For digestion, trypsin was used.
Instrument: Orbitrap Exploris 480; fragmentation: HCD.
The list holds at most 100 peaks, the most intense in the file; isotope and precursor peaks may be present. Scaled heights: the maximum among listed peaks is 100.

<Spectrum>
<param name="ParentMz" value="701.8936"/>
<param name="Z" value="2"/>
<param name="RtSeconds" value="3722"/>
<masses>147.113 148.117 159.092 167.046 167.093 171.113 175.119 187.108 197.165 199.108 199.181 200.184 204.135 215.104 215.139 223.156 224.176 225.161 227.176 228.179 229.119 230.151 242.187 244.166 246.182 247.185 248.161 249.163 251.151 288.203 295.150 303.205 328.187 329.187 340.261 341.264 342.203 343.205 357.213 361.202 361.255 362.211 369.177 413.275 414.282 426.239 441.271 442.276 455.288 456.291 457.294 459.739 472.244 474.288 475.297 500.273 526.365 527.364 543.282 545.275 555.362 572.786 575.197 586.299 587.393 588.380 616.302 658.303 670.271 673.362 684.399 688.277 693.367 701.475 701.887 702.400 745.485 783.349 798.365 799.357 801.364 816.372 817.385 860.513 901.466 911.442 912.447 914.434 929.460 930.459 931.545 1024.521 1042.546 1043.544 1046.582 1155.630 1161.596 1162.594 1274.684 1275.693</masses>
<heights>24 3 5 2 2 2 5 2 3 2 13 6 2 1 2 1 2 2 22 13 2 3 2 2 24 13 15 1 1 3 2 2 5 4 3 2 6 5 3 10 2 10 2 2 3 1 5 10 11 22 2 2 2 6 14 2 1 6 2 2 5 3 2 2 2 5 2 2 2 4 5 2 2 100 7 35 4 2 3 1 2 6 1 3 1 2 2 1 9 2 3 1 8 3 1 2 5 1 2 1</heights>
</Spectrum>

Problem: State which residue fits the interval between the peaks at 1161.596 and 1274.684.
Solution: Taking the difference yields 113.088, in agreement with leucine or isoleucine (L/I), residue mass 113.084.

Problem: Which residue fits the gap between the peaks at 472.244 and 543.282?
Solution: Between the peaks lies a gap of 71.038, matching alanine (A), for which the residue mass is 71.037.

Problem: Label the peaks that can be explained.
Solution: 147.113 is y1; 248.161 is y2; 745.485 is y7; 860.513 is y8; 931.545 is y9; 1046.582 is y10; 1161.596 is y11; 1274.684 is y12; 242.187 is b2; 357.213 is b3; 472.244 is b4; 543.282 is b5; 658.303 is b6; 816.372 is b8; 929.460 is b9; 1042.546 is b10; 1155.630 is b11; 230.151 is y2-H2O; 572.786 is y11-NH3^2; 224.176 is b2-H2O; 225.161 is b2-NH3; 798.365 is b8-H2O; 799.357 is b8-NH3; 911.442 is b9-H2O; 1024.521 is b10-H2O; 901.466 is a9; 340.261 is int ILI; 148.117 is y1 iso1; 249.163 is y2 iso1; 912.447 is b9-H2O iso1; 930.459 is b9 iso1; 1043.544 is b10 iso1; 1162.594 is y11 iso1; 1275.693 is y12 iso1

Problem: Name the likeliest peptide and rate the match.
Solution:
#1 KLDDAN[Deamidated]GTILITK: almost certain, 99%